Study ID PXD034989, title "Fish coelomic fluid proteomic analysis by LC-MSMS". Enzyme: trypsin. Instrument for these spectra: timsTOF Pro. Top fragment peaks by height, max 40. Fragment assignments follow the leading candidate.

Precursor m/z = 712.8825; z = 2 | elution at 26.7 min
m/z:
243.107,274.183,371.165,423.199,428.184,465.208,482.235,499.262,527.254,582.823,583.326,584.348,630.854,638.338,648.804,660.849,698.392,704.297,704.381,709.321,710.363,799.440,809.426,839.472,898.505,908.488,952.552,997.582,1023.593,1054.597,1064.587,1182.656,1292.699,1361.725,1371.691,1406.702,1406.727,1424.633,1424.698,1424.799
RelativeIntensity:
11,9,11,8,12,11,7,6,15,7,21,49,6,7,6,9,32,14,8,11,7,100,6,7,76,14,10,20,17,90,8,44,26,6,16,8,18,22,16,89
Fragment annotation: {"274.183": "y2 +VR", "584.348": "y5 +PNV", "698.392": "y6 +N", "799.440": "y7 +T", "898.505": "y8 +V", "997.582": "y9 +V", "1054.597": "y10 +G", "1182.656": "y11 +Q", "243.107": "b2 +NQ", "371.165": "b3 +Q", "428.184": "b4 +G", "527.254": "b5 +V", "582.823": "y11-H2O^2", "1292.699": "y12-H2O", "499.262": "a5"}
Assignment: NQQGVVTNPNVVR
Certainty: 0.99
Chemical formula: C59H101N21O20
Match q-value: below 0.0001
Source protein: Zona pellucida protein AX 4 isoform X1 (zpax4, A0A6P6PNG0)
Order not shown by the fragments: N1-Q2, P9-V11, V12-R13